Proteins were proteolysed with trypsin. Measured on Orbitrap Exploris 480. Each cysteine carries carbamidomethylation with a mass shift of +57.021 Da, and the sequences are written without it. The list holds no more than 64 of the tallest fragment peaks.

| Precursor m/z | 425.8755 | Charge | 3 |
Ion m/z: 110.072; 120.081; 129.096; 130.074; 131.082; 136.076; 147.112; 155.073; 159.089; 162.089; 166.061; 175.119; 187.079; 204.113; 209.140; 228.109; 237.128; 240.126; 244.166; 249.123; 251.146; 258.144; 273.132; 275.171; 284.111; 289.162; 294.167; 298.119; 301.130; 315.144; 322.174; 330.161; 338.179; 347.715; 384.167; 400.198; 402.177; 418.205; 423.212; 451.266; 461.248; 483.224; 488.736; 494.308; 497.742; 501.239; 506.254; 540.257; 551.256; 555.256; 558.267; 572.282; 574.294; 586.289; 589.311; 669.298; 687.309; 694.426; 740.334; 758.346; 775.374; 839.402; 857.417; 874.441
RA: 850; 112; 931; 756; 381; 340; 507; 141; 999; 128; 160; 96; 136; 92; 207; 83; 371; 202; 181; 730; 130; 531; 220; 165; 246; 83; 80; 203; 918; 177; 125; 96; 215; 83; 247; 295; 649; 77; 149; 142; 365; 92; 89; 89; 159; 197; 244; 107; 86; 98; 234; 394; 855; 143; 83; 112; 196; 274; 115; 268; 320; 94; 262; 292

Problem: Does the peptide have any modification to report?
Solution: No, nothing to report.

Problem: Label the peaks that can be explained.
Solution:
147.112,y1
275.171,y2
461.248,y3
589.311,y4
775.374,y6
874.441,y7
506.254,y8 2+
402.177,b3
558.267,b5
687.309,b6
258.144,y2-NH3
572.282,y4-NH3
758.346,y6-NH3
857.417,y7-NH3
497.742,y8-NH3 2+
384.167,b3-H2O
540.257,b5-H2O
669.298,b6-H2O
301.130,int YH
315.144,int QW
400.198,int YHV
110.072,imm H
136.076,imm Y
159.089,imm W

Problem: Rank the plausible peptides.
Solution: TYHVGEQWQK, 0.99

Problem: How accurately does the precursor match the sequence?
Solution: Error in ppm: +0.2 (calculated m/z 425.8754).

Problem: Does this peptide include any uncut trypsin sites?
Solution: None.

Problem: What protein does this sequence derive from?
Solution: Fibronectin (FN1, P02751), residues 2392 to 2401.

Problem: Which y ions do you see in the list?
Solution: y1, y2, y3, y4, y6, y7 and y8.